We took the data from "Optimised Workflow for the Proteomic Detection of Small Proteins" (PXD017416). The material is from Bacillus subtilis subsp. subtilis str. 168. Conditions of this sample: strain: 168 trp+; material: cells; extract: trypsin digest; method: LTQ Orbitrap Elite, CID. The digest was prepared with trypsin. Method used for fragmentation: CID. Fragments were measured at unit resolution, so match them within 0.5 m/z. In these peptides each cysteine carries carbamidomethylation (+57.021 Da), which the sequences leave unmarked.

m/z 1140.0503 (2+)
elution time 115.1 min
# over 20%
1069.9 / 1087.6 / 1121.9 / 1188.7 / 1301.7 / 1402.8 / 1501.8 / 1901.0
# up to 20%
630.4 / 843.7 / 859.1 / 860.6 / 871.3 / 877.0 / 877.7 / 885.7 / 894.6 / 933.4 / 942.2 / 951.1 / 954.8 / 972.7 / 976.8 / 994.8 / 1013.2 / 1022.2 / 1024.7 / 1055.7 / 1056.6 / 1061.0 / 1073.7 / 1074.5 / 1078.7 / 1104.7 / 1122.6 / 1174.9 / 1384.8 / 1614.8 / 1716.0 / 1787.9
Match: STFNNTIVTITDTHGNAISWS (99%)
Mods: none
Molecular formula: C99H151N27O35
Mass error: -0.2 ppm
Share of listed intensity explained: 64%
Cleavages seen: 10 of 20
Protein's organism: Bacillus subtilis
Cleavage: one end was not made by the enzyme
Order not shown by the fragments: S1-N5, D12-A17, W20-S21
Ions assigned: 860.6 is b8-NH3, 877.7 is b8, 894.6 is b17++, 951.1 is b18++, 972.7 is y9 or y18++, 994.8 is b19++, 1073.7 is b10-H2O, 1087.6 is y10, 1188.7 is y11, 1301.7 is y12, 1384.8 is y13-H2O, 1402.8 is y13, 1501.8 is y14, 1614.8 is y15, 1716.0 is y16, 1787.9 is b17, 1901.0 is b18